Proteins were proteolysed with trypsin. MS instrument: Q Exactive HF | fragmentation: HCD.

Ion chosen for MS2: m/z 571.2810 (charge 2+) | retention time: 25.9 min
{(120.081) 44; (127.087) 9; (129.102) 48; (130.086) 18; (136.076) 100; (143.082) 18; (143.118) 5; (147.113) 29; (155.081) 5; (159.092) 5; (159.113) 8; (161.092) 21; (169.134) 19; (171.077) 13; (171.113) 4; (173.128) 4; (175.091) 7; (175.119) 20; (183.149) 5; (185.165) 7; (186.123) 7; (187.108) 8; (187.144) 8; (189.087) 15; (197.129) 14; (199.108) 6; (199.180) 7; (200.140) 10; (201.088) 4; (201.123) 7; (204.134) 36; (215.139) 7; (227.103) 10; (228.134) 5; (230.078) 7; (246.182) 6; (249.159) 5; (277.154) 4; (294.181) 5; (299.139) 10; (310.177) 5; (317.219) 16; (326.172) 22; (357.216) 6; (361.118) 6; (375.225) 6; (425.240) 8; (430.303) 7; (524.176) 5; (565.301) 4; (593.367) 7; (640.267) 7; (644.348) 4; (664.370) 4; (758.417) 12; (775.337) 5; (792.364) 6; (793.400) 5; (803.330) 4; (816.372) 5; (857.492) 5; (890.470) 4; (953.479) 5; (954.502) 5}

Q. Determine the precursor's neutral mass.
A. 1140.547 Da, which is the difference m/z − 1.00728 multiplied by 2.

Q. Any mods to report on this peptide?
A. Modifications to report: none.

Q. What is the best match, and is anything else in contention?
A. STDNMYLIGK
Confidence: secure, 99%

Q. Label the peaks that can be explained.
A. y1-H2O = 129.10, y1-NH3 = 130.09, Y immonium = 136.08, y1 = 147.11, a2 = 161.09, b2-H2O = 171.08, y2-H2O = 186.12, y2-NH3 = 187.11, b2 = 189.09, y2 = 204.13, y3 = 317.22, int DNM = 361.12, y4 = 430.30, y5 = 593.37, y8 = 953.48

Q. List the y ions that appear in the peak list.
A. y1, y2, y3, y4, y5 and y8.

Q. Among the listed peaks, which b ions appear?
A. b2.

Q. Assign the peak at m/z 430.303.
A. The m/z 430.303 peak is y4, meaning the last 4 residues (LIGK), charge 1+.

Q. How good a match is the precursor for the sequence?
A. Error -0.9 ppm vs. calculated m/z 571.2815.